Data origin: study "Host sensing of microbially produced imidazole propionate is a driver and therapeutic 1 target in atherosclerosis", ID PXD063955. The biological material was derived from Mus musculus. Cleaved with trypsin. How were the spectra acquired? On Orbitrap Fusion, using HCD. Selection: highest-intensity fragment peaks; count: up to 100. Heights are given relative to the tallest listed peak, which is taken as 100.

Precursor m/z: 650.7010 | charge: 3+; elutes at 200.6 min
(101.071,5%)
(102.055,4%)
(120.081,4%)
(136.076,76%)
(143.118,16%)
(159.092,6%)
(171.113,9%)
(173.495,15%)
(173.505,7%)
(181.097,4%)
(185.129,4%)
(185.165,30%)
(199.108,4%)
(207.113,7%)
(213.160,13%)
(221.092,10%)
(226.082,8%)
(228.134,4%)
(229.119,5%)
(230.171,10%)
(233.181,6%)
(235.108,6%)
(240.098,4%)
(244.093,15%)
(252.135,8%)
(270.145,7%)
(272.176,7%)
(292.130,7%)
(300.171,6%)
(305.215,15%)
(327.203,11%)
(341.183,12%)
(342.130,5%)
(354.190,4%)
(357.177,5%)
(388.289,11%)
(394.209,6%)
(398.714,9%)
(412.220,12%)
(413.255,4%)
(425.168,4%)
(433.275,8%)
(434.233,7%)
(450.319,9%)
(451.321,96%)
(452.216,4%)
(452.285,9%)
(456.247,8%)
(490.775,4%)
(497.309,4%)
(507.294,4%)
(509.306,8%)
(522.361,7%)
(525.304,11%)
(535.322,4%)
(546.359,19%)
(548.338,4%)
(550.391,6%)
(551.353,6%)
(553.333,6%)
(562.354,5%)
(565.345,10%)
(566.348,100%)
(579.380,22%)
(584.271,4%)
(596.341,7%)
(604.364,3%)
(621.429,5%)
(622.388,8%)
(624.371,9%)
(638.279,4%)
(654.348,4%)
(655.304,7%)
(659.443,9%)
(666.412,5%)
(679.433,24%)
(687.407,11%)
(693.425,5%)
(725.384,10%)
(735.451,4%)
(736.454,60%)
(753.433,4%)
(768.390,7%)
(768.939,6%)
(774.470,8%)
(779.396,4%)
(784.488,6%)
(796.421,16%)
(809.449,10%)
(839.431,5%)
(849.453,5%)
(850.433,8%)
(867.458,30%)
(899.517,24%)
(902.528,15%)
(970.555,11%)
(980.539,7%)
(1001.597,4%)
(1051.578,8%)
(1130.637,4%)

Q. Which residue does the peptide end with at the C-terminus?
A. K (lysine).

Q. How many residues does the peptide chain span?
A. Residue count: 16.

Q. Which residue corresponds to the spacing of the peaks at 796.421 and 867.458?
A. Here the gap is 71.037, a match for alanine (A) with its residue mass of 71.037.

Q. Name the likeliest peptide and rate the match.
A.
1. VINEPTAAALAYGLDK[TMTpro] [firm]

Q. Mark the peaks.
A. 102.055 [immonium E]; 136.076 [immonium Y]; 143.118 [internal GL-CO]; 171.113 [internal GL]; 181.097 [internal PT-H2O]; 185.129 [internal AL]; 185.165 [a(2)]; 199.108 [internal PT]; 207.113 [internal AY-CO]; 213.160 [b(2)]; 221.092 [internal YG]; 226.082 [internal NE-H2O]; 228.134 [internal IN]; 229.119 [internal LD]; 235.108 [internal AY]; 244.093 [internal NE]; 252.135 [internal PTA-H2O]; 270.145 [internal PTA]; 292.130 [internal AYG]; 305.215 [intact tag]; 327.203 [b(3)]; 341.183 [internal PTAA]; 357.177 [internal INE]; 412.220 [internal PTAAA]; 451.321 [y(1)]; 456.247 [b(4)]; 525.304 [internal PTAAAL]; 548.338 [y(2)-H2O]; 566.348 [y(2)]; 654.348 [b(6)]; 679.433 [y(3)]; 725.384 [b(7)]; 736.454 [y(4)]; 779.396 [b(8)-NH3]; 796.421 [b(8)]; 849.453 [b(9)-H2O]; 850.433 [b(9)-NH3]; 867.458 [b(9)]; 899.517 [y(5)]; 970.555 [y(6)]; 980.539 [b(10)]; 1051.578 [b(11)]